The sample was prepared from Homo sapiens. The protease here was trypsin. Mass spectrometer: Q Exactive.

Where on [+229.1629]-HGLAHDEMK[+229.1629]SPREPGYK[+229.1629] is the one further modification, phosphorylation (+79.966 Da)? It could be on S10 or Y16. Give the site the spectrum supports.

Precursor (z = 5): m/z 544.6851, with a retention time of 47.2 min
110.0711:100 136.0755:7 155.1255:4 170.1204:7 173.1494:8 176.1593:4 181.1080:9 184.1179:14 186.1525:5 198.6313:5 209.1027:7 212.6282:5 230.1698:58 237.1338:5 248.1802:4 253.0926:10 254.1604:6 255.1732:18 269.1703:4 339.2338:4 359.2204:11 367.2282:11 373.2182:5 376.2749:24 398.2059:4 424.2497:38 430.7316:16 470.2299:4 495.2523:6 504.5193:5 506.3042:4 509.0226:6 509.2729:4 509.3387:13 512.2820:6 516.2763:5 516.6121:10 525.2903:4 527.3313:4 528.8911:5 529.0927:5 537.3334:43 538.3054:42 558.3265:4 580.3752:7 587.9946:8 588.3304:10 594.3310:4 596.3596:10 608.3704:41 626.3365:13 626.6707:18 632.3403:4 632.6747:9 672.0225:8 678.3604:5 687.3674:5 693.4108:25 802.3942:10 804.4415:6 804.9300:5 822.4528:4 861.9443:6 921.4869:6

Looking at y7^2 at 538.3054, y3 at 596.3596 and y4 at 693.4108, the match is with S10, not with Y16. S10 is the site: [+229.1629]-HGLAHDEMK[+229.1629]S[+79.9663]PREPGYK[+229.1629].

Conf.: very strong, 99%
Identified fragments: 110.0711 = immonium H, 136.0755 = immonium Y, 181.1080 = AH-CO internal, 184.1179 = b1^2, 209.1027 = AH internal, 212.6282 = b2^2, 230.1698 = tag ion, 253.0926 = HD internal, 254.1604 = PR internal, 269.1703 = b3^2, 339.2338 = a1, 367.2282 = b1, 373.2182 = b5^2, 376.2749 = y1, 424.2497 = b2, 430.7316 = b6^2, 495.2523 = b7^2, 509.3387 = a3, 537.3334 = b3, 538.3054 = y7^2, 580.3752 = a4, 596.3596 = y3, 608.3704 = b4, 693.4108 = y4, 804.4415 = y5-H2O, 822.4528 = y5